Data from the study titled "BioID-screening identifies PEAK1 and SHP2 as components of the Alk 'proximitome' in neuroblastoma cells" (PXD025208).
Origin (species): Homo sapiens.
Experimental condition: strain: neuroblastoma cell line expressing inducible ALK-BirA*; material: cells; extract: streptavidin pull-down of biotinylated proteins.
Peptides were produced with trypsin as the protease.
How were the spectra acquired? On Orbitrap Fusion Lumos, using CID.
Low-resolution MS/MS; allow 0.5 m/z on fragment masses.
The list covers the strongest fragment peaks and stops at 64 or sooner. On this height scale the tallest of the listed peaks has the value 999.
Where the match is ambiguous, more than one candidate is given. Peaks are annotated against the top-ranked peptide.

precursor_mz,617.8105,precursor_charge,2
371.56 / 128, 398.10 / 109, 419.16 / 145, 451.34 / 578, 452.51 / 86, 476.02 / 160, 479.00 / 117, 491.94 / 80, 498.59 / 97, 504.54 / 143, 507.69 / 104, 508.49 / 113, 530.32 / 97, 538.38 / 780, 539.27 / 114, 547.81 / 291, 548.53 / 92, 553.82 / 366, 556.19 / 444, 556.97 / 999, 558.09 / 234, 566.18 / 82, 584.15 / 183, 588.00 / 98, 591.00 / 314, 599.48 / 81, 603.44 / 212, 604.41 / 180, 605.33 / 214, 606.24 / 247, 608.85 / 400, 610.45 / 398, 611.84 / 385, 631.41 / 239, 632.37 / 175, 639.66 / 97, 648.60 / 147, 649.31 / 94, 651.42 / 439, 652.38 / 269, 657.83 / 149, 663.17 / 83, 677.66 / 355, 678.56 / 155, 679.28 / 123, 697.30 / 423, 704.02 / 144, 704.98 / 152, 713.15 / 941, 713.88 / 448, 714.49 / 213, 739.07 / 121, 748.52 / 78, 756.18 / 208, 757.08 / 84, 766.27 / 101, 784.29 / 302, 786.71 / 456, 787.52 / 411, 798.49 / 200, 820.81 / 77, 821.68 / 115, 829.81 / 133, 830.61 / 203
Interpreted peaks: 451.34 = y1 | 538.38 = y2 | 651.42 = y3 | 798.49 = y4 | 479.00 = y6^2 | 584.15 = b5 | 697.30 = b6 | 784.29 = b7 | 419.16 = b4-H2O | 566.18 = b5-H2O | 679.28 = b6-H2O | 766.27 = b7-H2O | 608.85 = p-H2O^2 | 452.51 = y1 iso1 | 539.27 = y2 iso1
Top hit: C(mmts)ESAFLSK(tmtpro) (prob. 98%)
Modifications: methylthio (MMTS) blocking on C1 and a TMTpro tag on K8 | Chemical formula: C47[13C]7H88N10[15N]2O16S2 | Monoisotopic mass: 1233.6058 Da | Share of listed intensity explained: 27% | Protein: Large ribosomal subunit protein eL24 (RPL24, P83731) | Protein positions: 36-43 | Protein's organism: Homo sapiens | Neutral mass: 1233.606 Da